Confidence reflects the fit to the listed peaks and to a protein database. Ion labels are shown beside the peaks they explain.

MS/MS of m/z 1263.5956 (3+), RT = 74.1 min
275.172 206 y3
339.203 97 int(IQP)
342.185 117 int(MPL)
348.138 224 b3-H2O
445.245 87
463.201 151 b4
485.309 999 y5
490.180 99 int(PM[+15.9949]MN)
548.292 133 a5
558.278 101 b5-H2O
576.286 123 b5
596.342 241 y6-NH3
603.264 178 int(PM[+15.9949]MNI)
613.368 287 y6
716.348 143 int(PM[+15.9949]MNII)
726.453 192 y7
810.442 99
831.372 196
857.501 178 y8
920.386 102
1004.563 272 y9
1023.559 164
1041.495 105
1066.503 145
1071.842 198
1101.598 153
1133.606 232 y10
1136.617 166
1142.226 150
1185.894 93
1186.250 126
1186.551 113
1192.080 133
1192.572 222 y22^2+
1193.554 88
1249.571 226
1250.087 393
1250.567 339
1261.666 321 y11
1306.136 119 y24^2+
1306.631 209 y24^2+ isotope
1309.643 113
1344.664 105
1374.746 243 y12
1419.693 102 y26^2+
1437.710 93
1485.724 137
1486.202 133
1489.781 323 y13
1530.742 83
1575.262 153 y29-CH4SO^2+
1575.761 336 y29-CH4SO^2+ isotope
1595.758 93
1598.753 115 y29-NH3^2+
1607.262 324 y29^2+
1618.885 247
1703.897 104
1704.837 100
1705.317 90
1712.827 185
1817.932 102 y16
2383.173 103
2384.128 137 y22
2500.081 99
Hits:
1) FSMPLPM[+15.9949]MNIINGGEHADNN[+0.9840]VDIQEFMIQPIGAK (confidence 40%)
2) FSMPLPM[+15.9949]MNIIN[+0.9840]GGEHADNNVDIQEFMIQPIGAK (confidence 25%)
3) FSMPLPM[+15.9949]MNIINGGEHADN[+0.9840]NVDIQEFMIQPIGAK (confidence 20%)
Protein: Enolase (eno, Q7N835); Location: 144-177; Species: Photorhabdus laumondii

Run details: Species of origin: Photorhabdus laumondii. The sample was digested using trypsin. MS/MS acquired on Q Exactive.